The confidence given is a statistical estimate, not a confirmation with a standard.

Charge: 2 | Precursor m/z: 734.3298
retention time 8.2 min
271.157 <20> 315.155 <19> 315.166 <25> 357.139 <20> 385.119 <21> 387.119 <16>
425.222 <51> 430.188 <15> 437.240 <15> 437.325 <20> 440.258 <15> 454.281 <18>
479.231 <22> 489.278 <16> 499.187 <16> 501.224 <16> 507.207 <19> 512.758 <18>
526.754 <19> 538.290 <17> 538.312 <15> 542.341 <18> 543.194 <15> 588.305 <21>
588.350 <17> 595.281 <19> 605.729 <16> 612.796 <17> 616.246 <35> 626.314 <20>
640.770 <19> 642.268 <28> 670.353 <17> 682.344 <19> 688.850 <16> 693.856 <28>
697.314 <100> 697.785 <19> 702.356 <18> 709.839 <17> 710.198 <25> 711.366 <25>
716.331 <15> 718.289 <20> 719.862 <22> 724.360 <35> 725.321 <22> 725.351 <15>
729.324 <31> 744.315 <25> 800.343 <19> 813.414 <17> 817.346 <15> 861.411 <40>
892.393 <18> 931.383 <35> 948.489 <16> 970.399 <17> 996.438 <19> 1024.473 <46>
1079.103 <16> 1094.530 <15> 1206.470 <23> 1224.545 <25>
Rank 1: [+57.0215]-WAEYHADIYDK
Confidence: possible
Also possible: none in contention
Marked peaks:
| m/z | ion |
|---|---|
| 538.290 | y4 |
| 724.360 | y6 |
| 861.411 | y7 |
| 1024.473 | y8 |
| 1224.545 | y10 |
| 744.315 | b5 |
| 725.321 | precursor-H2O++ |

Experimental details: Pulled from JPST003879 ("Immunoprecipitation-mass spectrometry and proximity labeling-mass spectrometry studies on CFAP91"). Origin (species): Mus musculus. Sample conditions: method: nanoLC-MS/MS, timsTOF Pro. The proteins underwent trypsin digestion.